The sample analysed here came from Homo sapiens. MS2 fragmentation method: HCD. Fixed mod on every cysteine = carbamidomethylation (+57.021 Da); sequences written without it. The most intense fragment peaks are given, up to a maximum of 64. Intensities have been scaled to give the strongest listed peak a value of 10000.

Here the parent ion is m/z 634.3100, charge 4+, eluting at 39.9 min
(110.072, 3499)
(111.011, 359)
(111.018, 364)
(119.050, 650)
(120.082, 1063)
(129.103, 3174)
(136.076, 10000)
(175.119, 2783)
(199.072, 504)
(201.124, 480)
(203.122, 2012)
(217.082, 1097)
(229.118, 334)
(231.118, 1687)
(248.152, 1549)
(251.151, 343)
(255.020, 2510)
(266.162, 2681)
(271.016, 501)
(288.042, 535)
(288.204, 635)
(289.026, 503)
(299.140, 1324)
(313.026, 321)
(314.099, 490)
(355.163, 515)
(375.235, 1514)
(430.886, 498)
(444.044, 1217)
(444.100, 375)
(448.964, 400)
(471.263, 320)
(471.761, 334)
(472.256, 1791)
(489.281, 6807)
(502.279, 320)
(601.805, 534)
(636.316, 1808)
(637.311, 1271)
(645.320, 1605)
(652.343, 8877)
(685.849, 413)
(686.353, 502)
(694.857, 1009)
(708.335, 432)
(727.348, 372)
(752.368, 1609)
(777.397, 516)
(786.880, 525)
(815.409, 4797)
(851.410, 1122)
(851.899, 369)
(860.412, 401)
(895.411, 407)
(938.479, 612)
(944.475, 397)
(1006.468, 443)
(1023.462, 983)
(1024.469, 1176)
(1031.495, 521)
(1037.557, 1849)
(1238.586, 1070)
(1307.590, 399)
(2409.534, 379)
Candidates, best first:
1. HKPITLHDMESVDSEYYNSLR (prob. 0.98)
Bonds covered: 12 of 20 | Source protein: E3 ubiquitin-protein ligase NEDD4 (NEDD4, P46934) | Position in protein: 1085-1105
Identified fragments: 110.072 imm H | 136.076 imm Y | 175.119 y1 | 199.072 int. ES-H2O | 201.124 int. SL | 217.082 int. ES | 248.152 b2-H2O | 251.151 int. LH | 266.162 b2 | 288.204 y2 | 375.235 y3 | 471.263 y4-H2O | 471.761 b8^2 | 472.256 y4-NH3 | 489.281 y4 | 601.805 b10^2 | 636.316 b11-H2O^2 | 645.320 b11^2 | 652.343 y5 | 685.849 b12-H2O^2 | 686.353 b12-H2O^2+i | 694.857 b12^2 | 752.368 b13^2 | 786.880 b14-H2O^2 | 815.409 y6 | 851.410 b15-H2O^2 | 851.899 b15-NH3^2 | 860.412 b15^2 | 1023.462 b17^2 | 1031.495 y8